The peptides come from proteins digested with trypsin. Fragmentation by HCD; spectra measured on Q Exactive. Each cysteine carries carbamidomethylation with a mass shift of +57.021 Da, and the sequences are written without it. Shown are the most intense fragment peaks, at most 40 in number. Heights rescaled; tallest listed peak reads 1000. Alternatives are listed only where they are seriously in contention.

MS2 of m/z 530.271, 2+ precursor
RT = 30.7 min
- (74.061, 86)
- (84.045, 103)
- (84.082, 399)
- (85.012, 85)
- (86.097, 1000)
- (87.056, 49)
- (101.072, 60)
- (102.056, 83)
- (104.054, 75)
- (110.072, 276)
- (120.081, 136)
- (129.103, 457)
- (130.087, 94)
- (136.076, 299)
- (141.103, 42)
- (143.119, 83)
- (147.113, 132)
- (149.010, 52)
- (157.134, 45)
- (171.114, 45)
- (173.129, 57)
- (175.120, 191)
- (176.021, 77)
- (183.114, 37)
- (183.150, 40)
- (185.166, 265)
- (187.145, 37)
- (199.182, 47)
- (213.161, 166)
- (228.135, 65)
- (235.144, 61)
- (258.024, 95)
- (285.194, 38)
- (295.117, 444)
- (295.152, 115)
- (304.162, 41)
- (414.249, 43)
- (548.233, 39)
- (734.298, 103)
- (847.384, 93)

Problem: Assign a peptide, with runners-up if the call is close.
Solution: VLIADDEER
Chance of being right: 0.99

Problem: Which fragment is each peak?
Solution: {"84.045": "E-H2O immonium", "86.097": "L/I immonium", "102.056": "E immonium", "175.120": "y1", "185.166": "a2", "213.161": "b2", "304.162": "y2", "548.233": "y4", "734.298": "y6", "847.384": "y7"}